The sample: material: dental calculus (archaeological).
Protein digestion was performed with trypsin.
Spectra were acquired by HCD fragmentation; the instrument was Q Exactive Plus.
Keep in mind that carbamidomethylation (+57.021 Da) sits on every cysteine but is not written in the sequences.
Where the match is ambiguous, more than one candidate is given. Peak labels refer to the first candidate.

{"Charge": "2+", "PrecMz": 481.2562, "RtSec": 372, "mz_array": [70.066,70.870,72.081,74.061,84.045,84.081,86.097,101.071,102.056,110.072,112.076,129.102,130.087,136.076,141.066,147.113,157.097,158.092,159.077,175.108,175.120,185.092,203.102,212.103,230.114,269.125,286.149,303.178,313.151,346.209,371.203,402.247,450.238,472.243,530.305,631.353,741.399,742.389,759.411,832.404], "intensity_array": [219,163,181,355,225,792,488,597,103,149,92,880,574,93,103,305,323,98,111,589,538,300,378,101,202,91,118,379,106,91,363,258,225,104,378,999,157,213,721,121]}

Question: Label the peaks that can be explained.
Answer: 175.120 y1 +R | 303.178 y2 +Q | 402.247 y3 +V | 530.305 y4 +Q | 631.353 y5 +T | 759.411 y6 +Q | 203.102 b2 +TT | 158.092 y1-NH3 | 286.149 y2-NH3 | 741.399 y6-H2O | 742.389 y6-NH3 | 371.203 y6-H2O²⁺ | 185.092 b2-H2O | 313.151 b3-H2O | 74.061 a1 | 175.108 a2 | 212.103 int(TQ-H2O) | 230.114 int(TQ) | 72.081 immonium V | 84.045 immonium Q-NH3 | 101.071 immonium Q

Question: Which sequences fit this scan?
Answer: TTQTQVQR
Reliability: 99%
Lower-ranked matches: none

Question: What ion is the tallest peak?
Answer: m/z 631.353 is labelled y5, which refers to the last 5 residues (TQVQR), charge 1+.

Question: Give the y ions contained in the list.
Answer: y1, y2, y3, y4, y5 and y6.

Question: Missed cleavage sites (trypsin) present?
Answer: No, none.

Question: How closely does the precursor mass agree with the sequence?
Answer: Theoretical m/z = 481.2567, thus error = -1.0 ppm.